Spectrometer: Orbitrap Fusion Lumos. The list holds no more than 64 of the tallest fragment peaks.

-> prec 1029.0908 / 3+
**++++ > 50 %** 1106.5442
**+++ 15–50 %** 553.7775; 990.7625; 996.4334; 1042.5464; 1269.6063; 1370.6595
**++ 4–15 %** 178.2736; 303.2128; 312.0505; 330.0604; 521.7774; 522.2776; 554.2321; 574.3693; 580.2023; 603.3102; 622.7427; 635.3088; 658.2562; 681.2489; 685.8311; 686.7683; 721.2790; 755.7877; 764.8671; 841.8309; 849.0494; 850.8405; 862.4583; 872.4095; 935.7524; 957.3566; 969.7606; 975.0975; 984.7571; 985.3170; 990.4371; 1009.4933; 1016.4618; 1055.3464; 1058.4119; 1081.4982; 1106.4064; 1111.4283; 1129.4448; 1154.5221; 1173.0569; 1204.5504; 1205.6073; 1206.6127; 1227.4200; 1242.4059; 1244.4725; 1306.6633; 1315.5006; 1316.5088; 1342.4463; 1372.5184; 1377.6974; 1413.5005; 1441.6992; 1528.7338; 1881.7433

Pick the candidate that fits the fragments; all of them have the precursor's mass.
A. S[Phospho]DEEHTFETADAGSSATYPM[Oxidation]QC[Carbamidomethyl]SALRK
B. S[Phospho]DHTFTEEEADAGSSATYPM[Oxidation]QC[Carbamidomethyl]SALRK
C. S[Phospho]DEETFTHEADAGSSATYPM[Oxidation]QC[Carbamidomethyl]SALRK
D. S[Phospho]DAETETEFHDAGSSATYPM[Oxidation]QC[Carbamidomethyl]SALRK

A. b and y ions matched to peaks: 19 for A, 17 for B, 17 for C and 17 for D.

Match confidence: 0.95
Peak identities: {"y2": 303.2128, "y5": 574.3693, "y7": 862.4583, "y8": 1009.4933, "y9": 1106.5442, "y9(2+)": 553.7775, "y10": 1269.6063, "y10(2+)": 635.3088, "y11": 1370.6595, "y11(2+)": 685.8311, "y12": 1441.6992, "y13": 1528.7338, "y13(2+)": 764.8671, "y16(2+)": 872.4095, "y22(2+)": 1204.5504, "b8": 1055.3464, "b10": 1227.4200, "b11": 1342.4463, "b12": 1413.5005, "y9-64": 1042.5464, "y9-64(2+)": 521.7774, "y10-64": 1205.6073, "y10-64(2+)": 603.3102, "y11-64": 1306.6633, "y12-64": 1377.6974, "b5-98": 580.2023, "b6-98": 681.2489, "b8-98": 957.3566, "b9-98": 1058.4119, "b10-98": 1129.4448, "b11-98": 1244.4725, "b11-98(2+)": 622.7427, "b12-98": 1315.5006, "b12-98(2+)": 658.2562, "b13-98": 1372.5184, "b13-98(2+)": 686.7683, "b18-98": 1881.7433, "precursor-98(3+)": 996.4334, "y9-64(2+) isotope": 522.2776, "y10-64 isotope": 1206.6127, "b12-98 isotope": 1316.5088}